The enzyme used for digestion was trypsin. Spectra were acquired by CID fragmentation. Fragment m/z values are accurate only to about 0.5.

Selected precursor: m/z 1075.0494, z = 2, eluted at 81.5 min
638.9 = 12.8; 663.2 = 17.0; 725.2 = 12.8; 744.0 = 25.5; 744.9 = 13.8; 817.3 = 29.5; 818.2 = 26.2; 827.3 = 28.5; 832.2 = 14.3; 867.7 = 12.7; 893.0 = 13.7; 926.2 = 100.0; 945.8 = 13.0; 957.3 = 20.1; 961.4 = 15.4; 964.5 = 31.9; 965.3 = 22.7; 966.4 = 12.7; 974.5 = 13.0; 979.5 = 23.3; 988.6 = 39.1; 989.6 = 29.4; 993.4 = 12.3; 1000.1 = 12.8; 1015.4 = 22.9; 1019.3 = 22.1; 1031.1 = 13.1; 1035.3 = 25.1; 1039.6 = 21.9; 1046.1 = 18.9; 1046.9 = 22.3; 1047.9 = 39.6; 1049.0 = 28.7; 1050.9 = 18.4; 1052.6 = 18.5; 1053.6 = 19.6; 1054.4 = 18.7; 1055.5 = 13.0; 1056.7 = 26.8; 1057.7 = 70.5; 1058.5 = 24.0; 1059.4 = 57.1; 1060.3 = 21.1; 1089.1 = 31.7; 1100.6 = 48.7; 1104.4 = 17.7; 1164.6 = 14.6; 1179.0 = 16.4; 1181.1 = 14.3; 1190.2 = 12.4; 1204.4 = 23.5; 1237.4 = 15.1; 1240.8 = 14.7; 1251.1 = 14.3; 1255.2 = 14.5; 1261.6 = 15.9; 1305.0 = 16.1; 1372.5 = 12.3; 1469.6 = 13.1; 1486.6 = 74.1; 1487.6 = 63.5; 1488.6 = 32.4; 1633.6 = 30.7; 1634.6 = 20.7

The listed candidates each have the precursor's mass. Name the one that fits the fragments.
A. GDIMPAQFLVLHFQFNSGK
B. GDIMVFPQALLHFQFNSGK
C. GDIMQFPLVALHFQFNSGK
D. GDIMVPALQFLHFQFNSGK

Select B (GDIMVFPQALLHFQFNSGK). Matched b and y ions by option: 6 for A, 12 for B, 5 for C and 7 for D.

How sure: firm, 99%
Ions assigned: 663.2 = b6, 744.0 = y13^2, 817.3 = y14^2, 827.3 = y7, 964.5 = y8, 965.3 = y8 M+1, 1054.4 = b10-H2O, 1055.5 = b10-H2O M+1, 1261.6 = y11, 1372.5 = y12-NH3, 1469.6 = b13, 1486.6 = y13, 1487.6 = y13 M+1, 1633.6 = y14, 1634.6 = y14 M+1